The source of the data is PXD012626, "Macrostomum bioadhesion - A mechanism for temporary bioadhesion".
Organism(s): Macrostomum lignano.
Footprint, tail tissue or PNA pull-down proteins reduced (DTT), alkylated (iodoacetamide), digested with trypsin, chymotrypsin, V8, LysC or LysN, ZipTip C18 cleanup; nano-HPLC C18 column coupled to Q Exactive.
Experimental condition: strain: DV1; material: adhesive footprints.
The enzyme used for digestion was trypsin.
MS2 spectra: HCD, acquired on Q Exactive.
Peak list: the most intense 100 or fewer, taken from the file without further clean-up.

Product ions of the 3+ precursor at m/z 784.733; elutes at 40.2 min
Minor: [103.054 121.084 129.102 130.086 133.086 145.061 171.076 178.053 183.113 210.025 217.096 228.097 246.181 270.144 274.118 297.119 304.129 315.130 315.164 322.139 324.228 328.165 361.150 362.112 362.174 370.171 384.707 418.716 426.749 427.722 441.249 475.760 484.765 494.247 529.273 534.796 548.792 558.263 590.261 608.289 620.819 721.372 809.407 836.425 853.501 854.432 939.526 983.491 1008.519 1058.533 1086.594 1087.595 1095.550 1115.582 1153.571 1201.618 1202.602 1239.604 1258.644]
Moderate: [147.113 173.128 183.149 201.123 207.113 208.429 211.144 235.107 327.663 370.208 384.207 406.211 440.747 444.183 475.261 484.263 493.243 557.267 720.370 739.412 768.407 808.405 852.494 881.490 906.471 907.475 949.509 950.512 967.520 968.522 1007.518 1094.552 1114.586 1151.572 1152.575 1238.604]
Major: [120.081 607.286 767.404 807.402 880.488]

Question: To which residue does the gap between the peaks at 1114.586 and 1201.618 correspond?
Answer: Here the gap is 87.032, a match for serine (S) with its residue mass of 87.032.

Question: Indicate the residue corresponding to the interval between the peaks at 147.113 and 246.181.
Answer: The gap equals 99.068 and corresponds to valine (V), which has a residue mass of 99.068.

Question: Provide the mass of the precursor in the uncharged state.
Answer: Neutral mass = 3 × (m/z − 1.00728) = 2351.177 Da.

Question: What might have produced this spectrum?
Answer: GDRDLPILSFSGSTVSINSC[+57.0215]VK
Estimated probability: 99%

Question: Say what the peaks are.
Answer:
ion	m/z
imm F	120.08
y7	807.40
b7	767.40
y5	607.29
b8	880.49
y8	906.47
b9	967.52
b9-H2O	949.51
b6²⁺	327.66
y7+i	808.41
b5	557.27
y6	720.37
internal SF-CO	207.11
y4	493.24
internal LP-CO	183.15
internal SF	235.11
y11	1151.57
y12	1238.60
y9	1007.52
y3	406.21
b8+i	881.49
b7+i	768.41
internal LP	211.14
b9+i	968.52
b9²⁺	484.26
a7	739.41
a8	852.49
internal LS-CO	173.13
b9-H2O+i	950.51
y8+i	907.48
internal LS	201.12
y1	147.11
b7²⁺	384.21
y11+i	1152.58
y10	1094.55
b4	444.18
b10	1114.59
b8²⁺	440.75
b9-H2O²⁺	475.26
y5+i	608.29
y12+i	1239.60
y7+2i	809.41
y9+i	1008.52
a10	1086.59
internal SFS-H2O	304.13
y2	246.18
b6²⁺+i	328.17
y1-NH3	130.09
b10+i	1115.58
b10-H2O²⁺	548.79
b12	1258.64
internal SFS	322.14
imm F+i	121.08
a2	145.06
y6+i	721.37
internal LPI	324.23
b9-H2O²⁺+i	475.76
y5-NH3	590.26
internal LS-H2O	183.11
a9	939.53
b7²⁺+i	384.71
b8²⁺+i	441.25
y10+i	1095.55
b12-H2O²⁺	620.82
b11	1201.62
y1-H2O	129.10
a10+i	1087.60
internal SF-H2O	217.10
a5	529.27
internal SIN	315.16
y4+i	494.25
internal NSC[+57.0215]	362.11
y11+2i	1153.57
b9²⁺+i	484.77
a8+i	853.50